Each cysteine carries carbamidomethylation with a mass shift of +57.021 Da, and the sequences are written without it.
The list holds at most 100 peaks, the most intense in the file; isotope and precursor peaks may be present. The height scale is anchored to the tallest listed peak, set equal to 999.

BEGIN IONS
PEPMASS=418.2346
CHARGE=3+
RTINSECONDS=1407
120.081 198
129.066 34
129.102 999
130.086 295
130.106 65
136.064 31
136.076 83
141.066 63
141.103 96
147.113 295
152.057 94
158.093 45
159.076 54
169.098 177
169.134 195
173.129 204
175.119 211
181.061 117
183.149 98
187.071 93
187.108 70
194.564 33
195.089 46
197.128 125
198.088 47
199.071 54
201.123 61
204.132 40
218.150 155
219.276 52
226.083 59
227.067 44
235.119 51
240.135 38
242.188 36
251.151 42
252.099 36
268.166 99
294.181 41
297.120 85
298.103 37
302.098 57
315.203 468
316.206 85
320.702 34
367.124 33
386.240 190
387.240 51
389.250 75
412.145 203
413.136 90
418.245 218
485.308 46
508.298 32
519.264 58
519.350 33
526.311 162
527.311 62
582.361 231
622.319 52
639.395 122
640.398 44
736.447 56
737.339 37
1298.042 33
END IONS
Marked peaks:
129.102  y(1)-H2O
130.086  y(1)-NH3
130.106  y(1)-H2O 13C
147.113  y(1)
201.123  y(2)-NH3
218.150  y(2)
226.083  b(2)-H2O
227.067  b(2)-NH3
240.135  APA internal
268.166  PVA internal
297.120  b(3)-H2O
298.103  b(3)-NH3
302.098  DAD internal
315.203  y(3)
316.206  y(3) 13C
386.240  y(4)
387.240  y(4) 13C
412.145  b(4)-H2O
485.308  y(5)
582.361  y(6)
Leading candidate: QDADLKPVAPAK [99%]
Elemental formula: C55H93N15O18; Share of listed intensity explained: 50%; Backbone bonds with an ion: 6 of 11; Protein's organism: Proteus mirabilis; Observed mass: 1251.682 Da
Likely interfering peptide: VPLHTLR, charge 2, m/z 418.26; its peaks: y(1) 175.119, b(2) 197.128, y(3) 389.250, y(4) 526.311, y(5) 639.395, y(6) 736.447

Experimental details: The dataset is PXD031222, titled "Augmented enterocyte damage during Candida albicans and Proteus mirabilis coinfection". The study's record names Candida albicans and Proteus mirabilis HI4320. Sample conditions: strain: HI4320; medium: KBM cell culture medium; treatment: none (unconditioned medium); time: 5 h. Proteins were cut into peptides with trypsin. The experiment used Q Exactive HF as its mass spectrometer.